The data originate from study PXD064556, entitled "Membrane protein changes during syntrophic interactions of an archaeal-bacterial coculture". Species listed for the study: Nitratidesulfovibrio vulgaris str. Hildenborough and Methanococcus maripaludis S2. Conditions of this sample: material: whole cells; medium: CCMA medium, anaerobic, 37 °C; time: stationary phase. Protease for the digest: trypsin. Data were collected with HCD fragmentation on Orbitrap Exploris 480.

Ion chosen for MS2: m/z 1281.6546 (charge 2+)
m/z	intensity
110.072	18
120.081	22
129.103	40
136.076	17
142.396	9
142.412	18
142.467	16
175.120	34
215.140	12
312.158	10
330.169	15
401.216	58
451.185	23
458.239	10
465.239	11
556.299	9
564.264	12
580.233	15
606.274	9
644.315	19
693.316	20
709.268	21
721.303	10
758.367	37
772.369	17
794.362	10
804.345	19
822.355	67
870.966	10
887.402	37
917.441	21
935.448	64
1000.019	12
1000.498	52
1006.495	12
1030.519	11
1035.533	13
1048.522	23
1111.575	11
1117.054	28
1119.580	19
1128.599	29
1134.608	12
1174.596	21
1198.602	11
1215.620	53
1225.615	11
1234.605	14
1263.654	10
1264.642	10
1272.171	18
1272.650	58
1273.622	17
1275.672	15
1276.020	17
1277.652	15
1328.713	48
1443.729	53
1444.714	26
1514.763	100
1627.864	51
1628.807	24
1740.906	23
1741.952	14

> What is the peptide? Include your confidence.
ITDYAEELLADLSKLENGWPER [0.99]

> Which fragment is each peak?
136.076  imm. Y
175.120  y1
215.140  b2
312.158  b3-H2O
330.169  b3
401.216  y3
451.185  int TDYA
564.264  b5
644.315  y5
693.316  b6
758.367  y6
794.362  a7
804.345  b7-H2O
822.355  b7
870.966  y15^2
887.402  y7
917.441  b8-H2O
935.448  b8
1000.019  y17^2
1000.498  y8
1030.519  b9-H2O
1035.533  y18^2
1048.522  b9
1111.575  y9-NH3
1117.054  y19^2
1119.580  b10
1128.599  y9
1174.596  y20^2
1198.602  y10-NH3
1215.620  y10
1234.605  b11
1272.650  precursor-H2O^2
1328.713  y11
1443.729  y12
1514.763  y13
1627.864  y14
1740.906  y15